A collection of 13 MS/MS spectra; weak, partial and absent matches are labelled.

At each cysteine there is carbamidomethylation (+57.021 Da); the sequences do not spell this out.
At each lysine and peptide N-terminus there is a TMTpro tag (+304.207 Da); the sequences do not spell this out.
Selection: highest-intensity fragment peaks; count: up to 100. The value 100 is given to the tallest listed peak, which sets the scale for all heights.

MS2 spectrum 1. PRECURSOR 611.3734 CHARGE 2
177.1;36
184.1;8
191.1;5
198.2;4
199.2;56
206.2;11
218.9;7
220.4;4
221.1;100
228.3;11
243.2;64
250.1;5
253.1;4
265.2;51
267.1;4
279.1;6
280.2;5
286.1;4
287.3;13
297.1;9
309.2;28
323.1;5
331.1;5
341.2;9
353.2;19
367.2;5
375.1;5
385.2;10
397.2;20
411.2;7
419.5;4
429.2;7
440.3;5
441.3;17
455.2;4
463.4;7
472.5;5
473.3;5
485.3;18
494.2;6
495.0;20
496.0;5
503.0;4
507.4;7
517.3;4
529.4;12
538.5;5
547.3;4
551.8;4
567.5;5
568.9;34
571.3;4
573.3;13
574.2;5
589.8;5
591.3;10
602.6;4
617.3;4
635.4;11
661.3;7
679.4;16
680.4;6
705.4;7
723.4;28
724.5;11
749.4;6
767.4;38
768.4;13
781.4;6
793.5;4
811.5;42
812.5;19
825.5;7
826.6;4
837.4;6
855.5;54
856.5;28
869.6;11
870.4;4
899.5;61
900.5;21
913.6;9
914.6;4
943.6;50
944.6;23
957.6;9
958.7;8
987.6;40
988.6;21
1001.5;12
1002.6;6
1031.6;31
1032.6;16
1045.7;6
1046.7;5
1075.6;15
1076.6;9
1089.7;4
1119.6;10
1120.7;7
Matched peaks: no assignments
Peptide matches: no confident match

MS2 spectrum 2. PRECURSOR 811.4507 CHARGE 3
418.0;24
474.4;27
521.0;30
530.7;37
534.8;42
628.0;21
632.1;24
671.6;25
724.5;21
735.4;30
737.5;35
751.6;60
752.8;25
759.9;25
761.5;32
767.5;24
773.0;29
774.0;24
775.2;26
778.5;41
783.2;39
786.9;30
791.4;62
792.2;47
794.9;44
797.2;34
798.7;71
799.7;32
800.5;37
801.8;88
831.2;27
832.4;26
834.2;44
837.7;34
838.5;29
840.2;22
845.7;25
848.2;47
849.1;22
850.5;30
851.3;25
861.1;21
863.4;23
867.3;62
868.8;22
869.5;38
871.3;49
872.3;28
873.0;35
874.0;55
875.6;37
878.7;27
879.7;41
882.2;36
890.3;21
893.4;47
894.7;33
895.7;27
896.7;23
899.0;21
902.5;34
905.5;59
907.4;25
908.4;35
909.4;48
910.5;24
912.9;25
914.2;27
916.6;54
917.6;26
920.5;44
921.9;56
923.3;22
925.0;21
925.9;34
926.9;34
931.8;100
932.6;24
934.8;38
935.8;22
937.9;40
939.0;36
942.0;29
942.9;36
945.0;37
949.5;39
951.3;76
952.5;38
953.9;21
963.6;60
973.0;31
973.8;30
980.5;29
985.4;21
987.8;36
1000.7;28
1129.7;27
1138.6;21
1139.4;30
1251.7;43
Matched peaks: 737.5 -> y6 | 850.5 -> y7 +I | 963.6 -> y8 +I | 1251.7 -> y10 +CQ | 751.6 -> y12++ +HI | 931.8 -> b6 | 671.6 -> b9++ +HIC | 735.4 -> b10++ +Q | 899.0 -> b13++ +IIT | 1129.7 -> b17++ | 932.6 -> b6 13C
Peptide matches:
- LITLADHICQIITQDFAR (0.80)

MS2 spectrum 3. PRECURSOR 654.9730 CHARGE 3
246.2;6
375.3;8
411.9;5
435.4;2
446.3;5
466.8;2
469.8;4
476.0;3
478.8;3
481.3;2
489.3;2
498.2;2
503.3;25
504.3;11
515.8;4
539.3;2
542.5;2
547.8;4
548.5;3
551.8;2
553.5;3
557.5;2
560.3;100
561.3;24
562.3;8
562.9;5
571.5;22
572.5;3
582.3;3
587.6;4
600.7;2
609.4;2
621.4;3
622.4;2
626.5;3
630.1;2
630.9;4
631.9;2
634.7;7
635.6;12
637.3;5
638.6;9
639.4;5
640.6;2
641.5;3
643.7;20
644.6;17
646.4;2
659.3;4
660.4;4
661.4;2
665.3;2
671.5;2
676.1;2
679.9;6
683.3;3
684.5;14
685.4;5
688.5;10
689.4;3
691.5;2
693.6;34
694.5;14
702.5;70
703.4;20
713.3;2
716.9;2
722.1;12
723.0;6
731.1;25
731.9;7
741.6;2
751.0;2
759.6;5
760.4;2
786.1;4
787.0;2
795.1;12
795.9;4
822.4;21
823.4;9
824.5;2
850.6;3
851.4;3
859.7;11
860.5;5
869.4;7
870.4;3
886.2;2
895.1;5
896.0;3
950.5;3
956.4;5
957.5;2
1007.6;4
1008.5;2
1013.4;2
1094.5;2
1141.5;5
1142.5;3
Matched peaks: no assignments
Peptide matches: unassigned

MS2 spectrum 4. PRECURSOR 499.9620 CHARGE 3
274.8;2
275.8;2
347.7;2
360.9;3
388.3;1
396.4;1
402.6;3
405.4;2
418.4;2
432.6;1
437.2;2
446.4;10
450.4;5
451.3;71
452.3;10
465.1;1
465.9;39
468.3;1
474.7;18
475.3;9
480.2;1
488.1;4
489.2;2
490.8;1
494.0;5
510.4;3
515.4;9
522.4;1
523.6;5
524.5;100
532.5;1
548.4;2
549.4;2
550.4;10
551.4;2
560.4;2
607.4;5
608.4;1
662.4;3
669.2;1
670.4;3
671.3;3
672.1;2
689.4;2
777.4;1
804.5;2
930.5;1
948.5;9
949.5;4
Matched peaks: 451.3 -> y1 +K | 475.3 -> y6++ | 549.4 -> b2 +M(ox)P | 524.5 -> b7++ | 515.4 -> b7-H2O++ or y7-NH3++
Peptide matches:
- M(ox)PSRTGPK (0.30)

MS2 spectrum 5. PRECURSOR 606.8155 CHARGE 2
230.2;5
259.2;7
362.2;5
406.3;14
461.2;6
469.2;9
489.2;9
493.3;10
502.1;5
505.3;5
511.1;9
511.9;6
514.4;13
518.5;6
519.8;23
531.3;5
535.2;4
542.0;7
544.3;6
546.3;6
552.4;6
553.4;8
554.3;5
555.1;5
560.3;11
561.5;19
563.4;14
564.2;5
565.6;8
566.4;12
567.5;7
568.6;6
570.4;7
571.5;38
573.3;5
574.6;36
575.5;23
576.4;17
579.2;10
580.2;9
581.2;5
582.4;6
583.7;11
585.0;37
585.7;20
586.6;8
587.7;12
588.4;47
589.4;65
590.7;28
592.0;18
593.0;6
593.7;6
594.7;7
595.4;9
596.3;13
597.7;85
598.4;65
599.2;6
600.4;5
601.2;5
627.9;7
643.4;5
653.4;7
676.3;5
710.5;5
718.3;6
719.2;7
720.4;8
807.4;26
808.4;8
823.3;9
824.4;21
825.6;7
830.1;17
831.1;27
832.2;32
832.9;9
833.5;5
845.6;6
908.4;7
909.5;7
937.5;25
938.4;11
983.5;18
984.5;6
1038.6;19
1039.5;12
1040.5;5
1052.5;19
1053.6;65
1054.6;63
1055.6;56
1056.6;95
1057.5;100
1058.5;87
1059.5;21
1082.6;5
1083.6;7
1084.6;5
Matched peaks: 560.3 -> y5 | 720.4 -> y6 +C | 807.4 -> y7 +S | 406.3 -> b1 +T | 493.3 -> b2 +S | 653.4 -> b3 +C | 710.5 -> b4 +G | 824.4 -> b5 +N | 937.5 -> b6 +I | 1038.6 -> b7 +T | 259.2 -> y2-NH3 | 597.7 -> parent-H2O++ | 808.4 -> y7 13C | 938.4 -> b6 13C | 1039.5 -> b7 13C
Peptide matches:
- TSCGNITR (0.90)
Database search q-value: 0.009; Order taken from the database: none

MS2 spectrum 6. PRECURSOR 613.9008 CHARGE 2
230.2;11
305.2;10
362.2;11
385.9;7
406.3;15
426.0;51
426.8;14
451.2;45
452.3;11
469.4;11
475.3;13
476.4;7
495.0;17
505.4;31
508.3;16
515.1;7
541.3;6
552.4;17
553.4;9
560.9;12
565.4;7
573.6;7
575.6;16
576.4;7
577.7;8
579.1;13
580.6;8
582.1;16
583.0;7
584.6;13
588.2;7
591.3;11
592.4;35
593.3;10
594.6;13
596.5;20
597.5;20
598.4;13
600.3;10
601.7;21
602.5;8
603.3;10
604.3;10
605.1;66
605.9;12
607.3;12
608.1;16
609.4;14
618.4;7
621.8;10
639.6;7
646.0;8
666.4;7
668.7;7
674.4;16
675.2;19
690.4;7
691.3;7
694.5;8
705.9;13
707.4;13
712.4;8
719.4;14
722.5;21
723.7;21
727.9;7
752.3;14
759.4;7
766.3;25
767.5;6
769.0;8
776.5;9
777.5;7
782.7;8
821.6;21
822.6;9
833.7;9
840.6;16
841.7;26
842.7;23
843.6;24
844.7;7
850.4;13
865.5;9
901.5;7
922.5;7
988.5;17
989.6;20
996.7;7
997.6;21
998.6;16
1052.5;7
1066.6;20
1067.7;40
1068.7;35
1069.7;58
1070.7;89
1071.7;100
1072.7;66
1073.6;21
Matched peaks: no assignments
Peptide matches: unidentified

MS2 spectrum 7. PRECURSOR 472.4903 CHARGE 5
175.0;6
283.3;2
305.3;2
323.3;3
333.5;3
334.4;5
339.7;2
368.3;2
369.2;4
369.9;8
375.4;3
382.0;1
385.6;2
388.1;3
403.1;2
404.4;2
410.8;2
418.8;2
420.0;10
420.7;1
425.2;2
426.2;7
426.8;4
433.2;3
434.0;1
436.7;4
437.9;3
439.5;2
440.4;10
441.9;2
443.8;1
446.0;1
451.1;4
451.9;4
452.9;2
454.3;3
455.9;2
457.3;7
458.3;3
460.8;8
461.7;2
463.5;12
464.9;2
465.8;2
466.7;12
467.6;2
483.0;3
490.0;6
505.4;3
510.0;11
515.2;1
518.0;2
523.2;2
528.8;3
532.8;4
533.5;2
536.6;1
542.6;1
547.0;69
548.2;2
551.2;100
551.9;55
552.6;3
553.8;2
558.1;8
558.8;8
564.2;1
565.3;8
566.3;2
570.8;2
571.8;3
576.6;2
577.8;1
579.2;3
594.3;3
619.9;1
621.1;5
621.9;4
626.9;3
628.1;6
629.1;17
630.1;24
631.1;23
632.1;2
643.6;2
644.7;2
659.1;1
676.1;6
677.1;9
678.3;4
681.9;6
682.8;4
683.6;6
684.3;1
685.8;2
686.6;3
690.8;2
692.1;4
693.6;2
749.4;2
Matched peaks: no assignments
Peptide matches: no confident match

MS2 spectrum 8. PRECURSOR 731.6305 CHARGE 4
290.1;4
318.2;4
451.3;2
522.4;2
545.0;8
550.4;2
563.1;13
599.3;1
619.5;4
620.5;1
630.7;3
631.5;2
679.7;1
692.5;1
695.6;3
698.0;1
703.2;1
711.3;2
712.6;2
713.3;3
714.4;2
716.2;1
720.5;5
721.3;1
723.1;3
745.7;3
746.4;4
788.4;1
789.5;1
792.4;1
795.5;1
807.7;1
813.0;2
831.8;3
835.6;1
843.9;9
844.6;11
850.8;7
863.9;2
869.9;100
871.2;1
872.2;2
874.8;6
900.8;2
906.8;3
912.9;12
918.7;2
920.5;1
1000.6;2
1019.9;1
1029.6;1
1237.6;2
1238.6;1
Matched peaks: no assignments
Peptide matches: no reliable match

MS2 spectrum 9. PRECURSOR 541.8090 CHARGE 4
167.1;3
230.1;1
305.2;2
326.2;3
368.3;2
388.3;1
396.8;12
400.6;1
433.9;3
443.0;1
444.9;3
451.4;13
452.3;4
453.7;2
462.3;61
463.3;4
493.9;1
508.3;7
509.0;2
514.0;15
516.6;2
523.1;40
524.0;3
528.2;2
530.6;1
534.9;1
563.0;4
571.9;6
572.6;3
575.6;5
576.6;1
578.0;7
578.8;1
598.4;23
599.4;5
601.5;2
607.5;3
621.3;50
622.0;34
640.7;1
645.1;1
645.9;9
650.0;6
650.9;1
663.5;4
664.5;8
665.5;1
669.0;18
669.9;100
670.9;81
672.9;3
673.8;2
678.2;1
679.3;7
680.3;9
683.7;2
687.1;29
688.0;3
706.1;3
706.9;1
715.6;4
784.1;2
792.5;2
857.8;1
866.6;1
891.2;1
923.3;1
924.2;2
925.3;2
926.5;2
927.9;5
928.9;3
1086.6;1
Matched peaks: no assignments
Peptide matches: no peptide assigned

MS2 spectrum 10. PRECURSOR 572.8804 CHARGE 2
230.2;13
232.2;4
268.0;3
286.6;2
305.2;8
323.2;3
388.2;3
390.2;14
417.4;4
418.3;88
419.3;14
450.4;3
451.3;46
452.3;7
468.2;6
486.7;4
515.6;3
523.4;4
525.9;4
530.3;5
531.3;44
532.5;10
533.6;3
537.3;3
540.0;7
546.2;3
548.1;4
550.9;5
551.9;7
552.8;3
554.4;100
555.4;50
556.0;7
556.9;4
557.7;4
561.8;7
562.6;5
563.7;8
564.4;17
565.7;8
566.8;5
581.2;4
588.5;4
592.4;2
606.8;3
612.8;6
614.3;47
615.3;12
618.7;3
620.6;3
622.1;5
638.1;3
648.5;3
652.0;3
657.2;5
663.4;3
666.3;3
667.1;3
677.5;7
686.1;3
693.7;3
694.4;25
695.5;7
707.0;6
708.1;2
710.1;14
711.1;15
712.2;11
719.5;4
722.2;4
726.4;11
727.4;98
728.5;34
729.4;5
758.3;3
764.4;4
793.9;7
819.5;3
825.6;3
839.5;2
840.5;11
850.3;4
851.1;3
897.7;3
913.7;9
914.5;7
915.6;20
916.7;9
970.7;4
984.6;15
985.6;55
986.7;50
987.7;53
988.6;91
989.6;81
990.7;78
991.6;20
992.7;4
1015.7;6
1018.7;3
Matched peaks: no assignments
Peptide matches: unidentified

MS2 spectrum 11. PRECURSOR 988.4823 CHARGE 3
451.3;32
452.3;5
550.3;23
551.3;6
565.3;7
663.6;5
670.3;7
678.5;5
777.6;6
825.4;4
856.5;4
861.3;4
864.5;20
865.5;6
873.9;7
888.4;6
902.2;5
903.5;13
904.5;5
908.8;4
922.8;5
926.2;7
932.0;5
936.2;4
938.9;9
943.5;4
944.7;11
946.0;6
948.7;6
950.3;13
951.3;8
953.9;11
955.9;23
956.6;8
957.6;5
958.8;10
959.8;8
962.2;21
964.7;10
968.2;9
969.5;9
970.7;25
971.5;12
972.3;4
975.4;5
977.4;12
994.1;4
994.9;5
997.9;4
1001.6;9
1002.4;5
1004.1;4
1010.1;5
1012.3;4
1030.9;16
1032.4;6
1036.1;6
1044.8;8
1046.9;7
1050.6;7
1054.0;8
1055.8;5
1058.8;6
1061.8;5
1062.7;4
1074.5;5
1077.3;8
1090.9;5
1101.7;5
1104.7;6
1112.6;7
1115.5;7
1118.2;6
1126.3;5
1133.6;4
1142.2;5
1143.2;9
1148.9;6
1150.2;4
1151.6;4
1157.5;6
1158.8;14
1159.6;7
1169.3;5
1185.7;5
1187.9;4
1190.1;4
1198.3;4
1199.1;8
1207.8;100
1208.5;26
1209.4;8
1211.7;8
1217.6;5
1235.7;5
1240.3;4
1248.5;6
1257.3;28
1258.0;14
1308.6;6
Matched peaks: no assignments
Peptide matches: no reliable match

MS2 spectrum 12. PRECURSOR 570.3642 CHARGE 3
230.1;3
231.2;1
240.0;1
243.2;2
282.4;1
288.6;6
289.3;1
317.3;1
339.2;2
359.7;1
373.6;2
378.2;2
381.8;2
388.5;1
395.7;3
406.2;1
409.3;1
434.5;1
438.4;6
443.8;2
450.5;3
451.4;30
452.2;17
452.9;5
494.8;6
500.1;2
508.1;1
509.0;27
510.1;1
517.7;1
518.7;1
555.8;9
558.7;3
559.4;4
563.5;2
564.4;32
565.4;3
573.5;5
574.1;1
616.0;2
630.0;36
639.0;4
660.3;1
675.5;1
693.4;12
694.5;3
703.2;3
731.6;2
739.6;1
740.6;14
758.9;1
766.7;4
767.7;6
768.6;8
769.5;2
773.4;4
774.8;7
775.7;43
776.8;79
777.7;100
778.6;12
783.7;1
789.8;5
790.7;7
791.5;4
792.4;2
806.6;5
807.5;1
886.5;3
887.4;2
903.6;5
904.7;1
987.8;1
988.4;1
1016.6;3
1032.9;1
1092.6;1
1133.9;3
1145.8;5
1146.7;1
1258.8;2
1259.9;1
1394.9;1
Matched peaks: 451.4 -> y1 +K | 564.4 -> y2 +L | 693.4 -> y3 +E | 1016.6 -> b6 | 509.0 -> b6++ | 1145.8 -> b7 +E | 573.5 -> b7++ | 1258.8 -> b8 +L | 630.0 -> b8++ | 616.0 -> y8-H2O++ | 565.4 -> y2 13C | 694.5 -> y3 13C | 1146.7 -> b7 13C | 1259.9 -> b8 13C
Peptide matches:
- RQSIINELK (0.60)

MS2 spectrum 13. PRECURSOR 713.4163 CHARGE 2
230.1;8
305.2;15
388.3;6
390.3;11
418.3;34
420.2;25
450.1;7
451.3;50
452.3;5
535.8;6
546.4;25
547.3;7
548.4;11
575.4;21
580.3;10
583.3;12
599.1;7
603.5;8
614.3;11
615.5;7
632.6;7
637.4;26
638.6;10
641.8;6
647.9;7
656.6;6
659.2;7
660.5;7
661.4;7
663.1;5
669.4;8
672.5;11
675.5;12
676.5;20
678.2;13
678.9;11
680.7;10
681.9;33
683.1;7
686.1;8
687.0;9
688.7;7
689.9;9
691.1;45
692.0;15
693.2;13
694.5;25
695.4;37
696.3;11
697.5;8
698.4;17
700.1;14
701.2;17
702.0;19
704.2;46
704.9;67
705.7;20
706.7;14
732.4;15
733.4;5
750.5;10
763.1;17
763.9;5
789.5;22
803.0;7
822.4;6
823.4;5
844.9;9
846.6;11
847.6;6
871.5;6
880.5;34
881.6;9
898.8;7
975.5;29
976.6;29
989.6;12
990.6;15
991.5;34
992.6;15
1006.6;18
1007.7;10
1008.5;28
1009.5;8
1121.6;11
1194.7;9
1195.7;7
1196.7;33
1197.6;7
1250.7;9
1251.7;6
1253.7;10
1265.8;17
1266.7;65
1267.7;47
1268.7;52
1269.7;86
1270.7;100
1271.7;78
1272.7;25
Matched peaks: 451.3 -> y1 +K | 580.3 -> y2 +E | 694.5 -> y3 +N | 880.5 -> y5 +GE | 1008.5 -> y6 +Q | 418.3 -> b1 +L | 546.4 -> b2 +Q | 603.5 -> b3 +G | 732.4 -> b4 +E | 846.6 -> b5 +N | 975.5 -> b6 +E | 676.5 -> y3-H2O | 991.5 -> y6-NH3 | 390.3 -> a1 | 575.4 -> a3 | 704.2 -> parent-H2O++ | 452.3 -> y1 13C | 547.3 -> b2 13C | 733.4 -> b4 13C | 847.6 -> b5 13C | 881.6 -> y5 13C | 992.6 -> y6-NH3 13C | 1009.5 -> y6 13C
Peptide matches:
- LQGENEK (0.85)
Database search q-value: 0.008; Order taken from the database: none

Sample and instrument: Sample species: Homo sapiens. Proximity labeling screen to identify signaling partners of the G protein alpha subunit Galphaq in HEK293A cells using TurboID fused to wild-type or constitutively active (Q209L) Galphaq, with a plasma membrane-targeted TurboID-CaaX as a non-specific control, each in triplicate. Biotinylated proteins were captured by streptavidin and quantified by TMT10plex multiplexed LC-MS/MS. Sample conditions: strain: HEK293A; material: cells; extract: streptavidin pulldown of biotinylated proteins; multiplexed conditions: Galphaq(Q209L)-TurboID, Galphaq(wild type)-TurboID, TurboID-CaaX control. Digestion of the proteins employed trypsin. Acquisition: CID on Orbitrap Fusion. Fragments were measured at unit resolution, so match them within 0.5 m/z.